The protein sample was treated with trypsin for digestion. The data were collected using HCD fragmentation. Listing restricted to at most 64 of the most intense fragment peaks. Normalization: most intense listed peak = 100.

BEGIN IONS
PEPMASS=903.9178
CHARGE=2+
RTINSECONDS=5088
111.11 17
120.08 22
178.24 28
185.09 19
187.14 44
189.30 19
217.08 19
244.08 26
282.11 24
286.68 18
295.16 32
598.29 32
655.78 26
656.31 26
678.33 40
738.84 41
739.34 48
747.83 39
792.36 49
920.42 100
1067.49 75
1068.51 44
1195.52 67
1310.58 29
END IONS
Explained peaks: 295.16 y2 | 678.33 b6 | 792.36 b7 | 920.42 b8 | 1067.49 b9 | 598.29 b10++ | 1310.58 b11 | 655.78 b11++ | 747.83 b13-H2O++ | 185.09 a2 | 120.08 F immonium
Sequence: DPQSHLNQFQDTTIY (firm)
Modified residues: none
Formula: C79H115N21O28
Calculated mass: 1805.8220 Da
Precursor mass error: -0.6 ppm
Measured neutral mass: 1805.821 Da
Peptide ends: one end was not made by the enzyme
Residues the ladder does not order: D1-L6, I14-Y15